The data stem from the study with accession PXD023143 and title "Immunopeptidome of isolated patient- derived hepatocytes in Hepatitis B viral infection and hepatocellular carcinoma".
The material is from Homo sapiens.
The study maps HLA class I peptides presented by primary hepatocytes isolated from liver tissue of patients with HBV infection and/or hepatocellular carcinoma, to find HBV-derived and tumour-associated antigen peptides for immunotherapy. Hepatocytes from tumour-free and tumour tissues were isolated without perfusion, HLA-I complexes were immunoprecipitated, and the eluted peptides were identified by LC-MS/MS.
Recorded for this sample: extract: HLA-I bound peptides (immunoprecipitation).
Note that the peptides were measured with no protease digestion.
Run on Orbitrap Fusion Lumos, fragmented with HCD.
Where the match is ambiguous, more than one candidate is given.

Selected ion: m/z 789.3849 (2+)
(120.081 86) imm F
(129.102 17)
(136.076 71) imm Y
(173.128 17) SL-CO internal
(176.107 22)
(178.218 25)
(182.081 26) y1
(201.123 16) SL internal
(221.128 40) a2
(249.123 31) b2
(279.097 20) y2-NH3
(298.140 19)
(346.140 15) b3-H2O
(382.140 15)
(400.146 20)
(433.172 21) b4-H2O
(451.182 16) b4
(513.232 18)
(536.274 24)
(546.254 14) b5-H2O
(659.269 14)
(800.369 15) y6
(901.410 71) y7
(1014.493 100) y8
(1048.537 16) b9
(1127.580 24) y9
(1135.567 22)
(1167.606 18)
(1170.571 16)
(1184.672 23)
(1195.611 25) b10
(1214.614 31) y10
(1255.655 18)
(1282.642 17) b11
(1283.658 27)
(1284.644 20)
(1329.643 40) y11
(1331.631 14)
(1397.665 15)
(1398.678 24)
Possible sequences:
  FTDSLITRNFSNY | 0.99
Formula: C71H104N18O23; Theoretical neutral mass: 1576.7522 Da; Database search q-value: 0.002; Source protein: Geranylgeranyl transferase type-2 subunit alpha (RABGGTA, Q92696); Species: Homo sapiens; Order not fixed by the main ion series: F1-T2, R8-N9